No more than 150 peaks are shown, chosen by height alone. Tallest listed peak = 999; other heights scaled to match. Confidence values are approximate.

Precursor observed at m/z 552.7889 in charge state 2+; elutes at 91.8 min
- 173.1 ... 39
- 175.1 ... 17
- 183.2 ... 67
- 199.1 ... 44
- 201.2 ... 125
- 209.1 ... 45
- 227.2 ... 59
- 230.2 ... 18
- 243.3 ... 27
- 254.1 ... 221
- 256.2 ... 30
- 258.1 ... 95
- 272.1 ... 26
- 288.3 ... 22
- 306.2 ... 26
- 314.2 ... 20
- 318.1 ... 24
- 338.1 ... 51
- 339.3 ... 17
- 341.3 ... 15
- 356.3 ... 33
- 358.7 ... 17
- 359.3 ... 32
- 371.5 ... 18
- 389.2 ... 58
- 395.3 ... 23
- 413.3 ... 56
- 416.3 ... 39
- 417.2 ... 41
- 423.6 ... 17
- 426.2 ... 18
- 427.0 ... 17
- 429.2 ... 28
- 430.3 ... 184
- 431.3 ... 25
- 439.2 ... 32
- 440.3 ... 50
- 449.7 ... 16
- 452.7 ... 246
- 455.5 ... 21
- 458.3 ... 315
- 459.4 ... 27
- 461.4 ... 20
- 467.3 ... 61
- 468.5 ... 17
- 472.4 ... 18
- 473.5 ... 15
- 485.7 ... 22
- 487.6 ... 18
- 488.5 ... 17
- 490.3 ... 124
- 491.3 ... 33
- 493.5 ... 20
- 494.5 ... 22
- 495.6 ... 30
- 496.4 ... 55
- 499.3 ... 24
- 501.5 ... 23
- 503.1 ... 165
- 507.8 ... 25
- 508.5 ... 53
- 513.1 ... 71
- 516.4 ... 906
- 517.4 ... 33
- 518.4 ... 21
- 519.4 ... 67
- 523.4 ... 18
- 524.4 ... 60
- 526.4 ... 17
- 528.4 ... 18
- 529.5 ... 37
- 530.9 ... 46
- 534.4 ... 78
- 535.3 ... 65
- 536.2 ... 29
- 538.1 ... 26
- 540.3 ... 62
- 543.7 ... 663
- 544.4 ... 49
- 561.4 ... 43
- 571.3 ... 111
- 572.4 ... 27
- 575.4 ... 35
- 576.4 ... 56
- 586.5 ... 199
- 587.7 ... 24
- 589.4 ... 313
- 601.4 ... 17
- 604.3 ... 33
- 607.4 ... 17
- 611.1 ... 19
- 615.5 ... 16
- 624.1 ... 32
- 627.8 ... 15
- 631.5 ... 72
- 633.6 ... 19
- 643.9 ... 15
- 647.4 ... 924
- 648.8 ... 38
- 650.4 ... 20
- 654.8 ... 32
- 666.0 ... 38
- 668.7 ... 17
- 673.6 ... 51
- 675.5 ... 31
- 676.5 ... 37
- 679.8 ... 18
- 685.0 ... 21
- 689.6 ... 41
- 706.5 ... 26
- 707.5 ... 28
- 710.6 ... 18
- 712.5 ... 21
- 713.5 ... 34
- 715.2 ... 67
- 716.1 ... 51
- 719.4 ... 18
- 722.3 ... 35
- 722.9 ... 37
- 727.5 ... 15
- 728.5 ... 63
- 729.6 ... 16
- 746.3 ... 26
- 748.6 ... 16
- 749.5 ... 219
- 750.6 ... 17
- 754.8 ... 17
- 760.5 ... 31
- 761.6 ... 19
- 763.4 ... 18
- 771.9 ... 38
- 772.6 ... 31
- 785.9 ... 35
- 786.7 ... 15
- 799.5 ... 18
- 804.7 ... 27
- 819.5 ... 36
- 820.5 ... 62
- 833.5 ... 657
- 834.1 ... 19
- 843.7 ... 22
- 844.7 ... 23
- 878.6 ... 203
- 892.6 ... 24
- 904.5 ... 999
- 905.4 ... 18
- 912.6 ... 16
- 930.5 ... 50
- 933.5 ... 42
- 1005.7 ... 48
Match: VTAWMPLMR
Est. probability: 0.99
Elemental formula: C50H81N13O11S2
Theoretical neutral mass: 1103.5620 Da
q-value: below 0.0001
Measured neutral mass: 1103.563 Da
Stretches of unproven order: P6-L7
Peak assignments:
306.2  y2
516.4  y4
647.4  y5
833.5  y6
904.5  y7
452.7  y7^2
503.1  y8^2
201.2  b2
272.1  b3
458.3  b4
589.4  b5
930.5  b8
499.3  y4-NH3
183.2  b2-H2O
254.1  b3-H2O
440.3  b4-H2O
571.3  b5-H2O
430.3  a4
543.7  parent-H2O^2
459.4  b4+i
517.4  y4+i
572.4  b5-H2O+i
905.4  y7+i

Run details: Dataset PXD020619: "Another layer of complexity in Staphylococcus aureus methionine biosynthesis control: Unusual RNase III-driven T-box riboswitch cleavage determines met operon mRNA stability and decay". The sample comes from Staphylococcus aureus subsp. aureus str. Newman. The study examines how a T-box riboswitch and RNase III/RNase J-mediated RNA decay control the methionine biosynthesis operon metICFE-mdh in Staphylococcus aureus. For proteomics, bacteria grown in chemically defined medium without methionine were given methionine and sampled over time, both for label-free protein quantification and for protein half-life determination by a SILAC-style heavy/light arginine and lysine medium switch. The peptides come from proteins digested with trypsin. The method of fragmentation was CID. Low-resolution MS/MS; allow 0.5 m/z on fragment masses.